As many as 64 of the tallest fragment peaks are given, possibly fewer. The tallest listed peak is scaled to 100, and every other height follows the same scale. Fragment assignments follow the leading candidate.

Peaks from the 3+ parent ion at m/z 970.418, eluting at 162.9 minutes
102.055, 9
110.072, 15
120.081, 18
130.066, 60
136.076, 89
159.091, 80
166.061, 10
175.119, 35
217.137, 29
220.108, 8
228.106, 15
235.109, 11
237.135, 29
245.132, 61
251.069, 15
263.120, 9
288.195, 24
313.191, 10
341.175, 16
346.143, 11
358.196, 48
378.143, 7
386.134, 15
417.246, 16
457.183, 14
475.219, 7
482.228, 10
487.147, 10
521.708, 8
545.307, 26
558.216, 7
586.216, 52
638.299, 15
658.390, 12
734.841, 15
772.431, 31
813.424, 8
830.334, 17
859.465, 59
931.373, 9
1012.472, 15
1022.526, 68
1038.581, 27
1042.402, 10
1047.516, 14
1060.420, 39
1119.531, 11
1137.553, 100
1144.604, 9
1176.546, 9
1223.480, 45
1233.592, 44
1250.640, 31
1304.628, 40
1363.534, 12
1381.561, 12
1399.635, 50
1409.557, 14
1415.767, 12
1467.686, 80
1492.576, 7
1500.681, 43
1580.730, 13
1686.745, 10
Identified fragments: 102.055 -> immonium E; 110.072 -> immonium H; 120.081 -> immonium F; 136.076 -> immonium Y; 159.091 -> immonium W; 175.119 -> y1; 237.135 -> b2; 386.134 -> b3; 417.246 -> y3; 457.183 -> b8-H2O++; 475.219 -> int. EPFT; 487.147 -> int. HC(+45.99)AE; 521.708 -> b9-H2O++; 545.307 -> y4; 558.216 -> a5; 586.216 -> b5; 658.390 -> y5; 772.431 -> y6; 830.334 -> b7; 859.465 -> y7; 931.373 -> b8; 1022.526 -> y8; 1042.402 -> b9-H2O; 1060.420 -> b9; 1137.553 -> y9; 1223.480 -> b10; 1250.640 -> y10; 1399.635 -> y11; 1409.557 -> b11; 1500.681 -> y12
Proposed sequence: VHC(+45.99)AEPFTEYWTC(+45.99)IDYSNLQELR
Probability correct: 0.99
Calculated monoisotopic mass: 2908.2329 Da
Backbone bonds with an ion: 18 of 22
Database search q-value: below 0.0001
Source protein: NADH dehydrogenase [ubiquinone] 1 alpha subcomplex subunit 8 (NDUFA8, A0A8V1ADS5)
Location: 76-98

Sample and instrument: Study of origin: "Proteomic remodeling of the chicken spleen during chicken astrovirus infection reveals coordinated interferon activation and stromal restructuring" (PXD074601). The sample was obtained from Gallus gallus. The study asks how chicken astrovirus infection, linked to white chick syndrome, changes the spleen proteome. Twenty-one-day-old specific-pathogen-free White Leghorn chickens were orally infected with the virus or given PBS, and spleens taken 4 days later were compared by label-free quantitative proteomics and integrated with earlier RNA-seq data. Recorded for this sample: strain: specific-pathogen-free White Leghorn; material: spleen; time: 4 days post-infection. The sample was digested using trypsin. Source instrument: Q Exactive.